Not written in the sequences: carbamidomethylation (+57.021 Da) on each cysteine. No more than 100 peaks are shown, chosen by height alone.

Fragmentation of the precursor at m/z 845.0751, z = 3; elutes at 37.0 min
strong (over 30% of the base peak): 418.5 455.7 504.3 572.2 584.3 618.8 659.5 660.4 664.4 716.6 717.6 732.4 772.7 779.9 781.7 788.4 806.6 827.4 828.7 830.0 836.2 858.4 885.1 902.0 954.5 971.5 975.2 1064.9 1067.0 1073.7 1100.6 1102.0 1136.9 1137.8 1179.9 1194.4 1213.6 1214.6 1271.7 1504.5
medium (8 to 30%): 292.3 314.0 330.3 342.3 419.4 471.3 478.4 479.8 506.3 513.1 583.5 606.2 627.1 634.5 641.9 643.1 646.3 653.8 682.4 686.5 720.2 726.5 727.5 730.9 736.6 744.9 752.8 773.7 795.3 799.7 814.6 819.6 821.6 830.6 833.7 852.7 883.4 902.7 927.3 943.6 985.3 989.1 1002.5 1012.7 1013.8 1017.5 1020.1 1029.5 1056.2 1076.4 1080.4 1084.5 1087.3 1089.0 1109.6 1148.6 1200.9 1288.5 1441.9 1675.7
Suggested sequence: SLAEVGCINCGQCIINCPVGALK
Match confidence: 99%
Mods: only the fixed ones | Elemental formula: C104H177N31O34S4 | Theoretical neutral mass: 2532.1957 Da | Error: +3.1 ppm | Intensity explained: 23% | Bonds covered: 13 of 22 | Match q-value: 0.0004 | Stretches of unproven order: S1-E4, C7-I8, C10-C13, N16-C17, P18-V19
Fragment ions:
b11-H2O^2: 572.2
y6: 584.3
b14^2: 781.7
y14^2: 795.3
y15^2: 852.7
y8: 858.4
y9: 971.5
b17^2: 975.2
y17^2: 989.1
y18^2: 1017.5
y19^2: 1067.0
b19^2: 1073.7
a10: 1076.4
y10: 1084.5
b20^2: 1102.0
b21^2: 1137.8
b22^2: 1194.4
b15: 1675.7

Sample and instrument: Species listed for the study: Acetobacterium wieringae and Anaerotignum neopropionicum DSM 3847. The sample: strain: Acetobacterium wieringae strain JM + Anaerotignum neopropionicum DSM 3847; material: cell pellet; treatment: carbon monoxide with 20 mM acetate; medium: basal medium with 1 mM formate, 0.1 g/L yeast extract, 20 mM acetate, CO/N2/CO2 (50:30:20) headspace; time: day 15; extract: SDS lysate, in-gel trypsin digest; fraction: gel slice 1. Protease used: trypsin. Data were collected with CID fragmentation on LTQ Orbitrap. Fragment tolerance: 0.5 m/z.